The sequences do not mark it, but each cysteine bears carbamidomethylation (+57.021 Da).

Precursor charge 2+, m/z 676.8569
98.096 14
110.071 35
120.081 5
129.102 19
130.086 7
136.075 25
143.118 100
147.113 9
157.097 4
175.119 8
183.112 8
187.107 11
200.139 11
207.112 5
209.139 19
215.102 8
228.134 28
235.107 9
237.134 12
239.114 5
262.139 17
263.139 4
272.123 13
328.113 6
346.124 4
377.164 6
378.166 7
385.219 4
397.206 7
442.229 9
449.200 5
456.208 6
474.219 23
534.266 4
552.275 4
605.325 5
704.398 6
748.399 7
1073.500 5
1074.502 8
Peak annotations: 147.113 y1 +K | 262.139 y2 +D | 377.164 y3 +N[Deamidated] | 474.219 y4 +P | 237.134 b2 +HV | 552.275 b5 +DSL | 129.102 y1-H2O | 130.086 y1-NH3 | 456.208 y4-H2O | 534.266 b5-H2O | 748.399 b7-H2O | 209.139 a2 | 328.113 PN[Deamidated]D internal | 110.071 imm H
Interpretation: HVDSLITIPN[Deamidated]DK
Match confidence: 0.99
Other candidates: none
Modifications: deamidation on N10
Molecular formula: C59H97N15O21
Theoretical neutral mass: 1351.6983 Da
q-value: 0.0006
Organism: Escherichia coli
Observed mass: 1351.699 Da
Residues the ladder does not order: H1-V2, D3-L5, I6-I8

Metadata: The biological material was derived from Escherichia coli. Protein cleavage by trypsin. The spectra come from Q Exactive, and fragmentation was by HCD.